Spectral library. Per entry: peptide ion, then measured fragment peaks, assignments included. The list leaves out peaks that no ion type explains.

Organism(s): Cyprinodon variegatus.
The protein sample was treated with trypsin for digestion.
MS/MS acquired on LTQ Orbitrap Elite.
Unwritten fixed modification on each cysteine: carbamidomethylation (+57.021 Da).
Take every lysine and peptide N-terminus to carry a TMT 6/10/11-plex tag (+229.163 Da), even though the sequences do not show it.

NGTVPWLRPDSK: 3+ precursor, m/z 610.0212
{230.170, 10000} [tag ion] {344.214, 1333} [b1] {376.276, 1743} [y1] {463.307, 3487} [y2] {474.288, 1219} [a3] {502.282, 5757} [b3] {573.356, 1980} [a4] {578.335, 972} [y3] {601.350, 6994} [b4] {675.390, 5393} [y4]
{814.456, 1426} [y5-NH3] {884.479, 1318} [b6] {1227.698, 1171} [y8] {1365.745, 1518} [b10] {1828.043, 8560} [parent]
Probability: 99%

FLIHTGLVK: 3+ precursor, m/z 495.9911
{110.071, 10000} [imm H] {159.077, 464} [int TG] {230.170, 3677} [tag ion] {239.114, 406} [int HT] {349.244, 1072} [a1] {376.276, 5190} [y1] {377.239, 4019} [b1] {412.256, 438} [b5-H2O++] {440.767, 907} [b6-H2O++] {462.329, 1174} [a2]
{475.344, 3140} [y2] {490.323, 7432} [b2] {575.413, 869} [a3] {603.407, 6714} [b3] {645.450, 1637} [y4] {740.465, 1063} [b4] {746.495, 1097} [y5]
Probability: 99%

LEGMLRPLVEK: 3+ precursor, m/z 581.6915
{230.170, 10000} [tag ion] {253.166, 1750} [y2++] {343.256, 1711} [b1] {376.277, 2320} [y1] {472.297, 1379} [b2] {505.320, 2174} [y2] {529.320, 3545} [b3] {604.385, 4596} [y3] {632.362, 1854} [a4] {660.358, 5378} [b4]
{814.525, 4774} [y5] {912.519, 3117} [b6-NH3] {1271.761, 3269} [y9]
Probability: 99%

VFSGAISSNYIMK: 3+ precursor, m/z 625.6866
{136.076, 3162} [imm Y] {230.170, 4041} [tag ion] {329.239, 2230} [b1] {376.276, 2864} [y1] {507.316, 5938} [y2] {563.338, 1443} [b3] {620.360, 3137} [b4] {620.401, 2419} [y3] {663.402, 3149} [a5] {691.398, 10000} [b5]
{804.481, 1678} [b6] {891.515, 1194} [b7]
Probability: 99%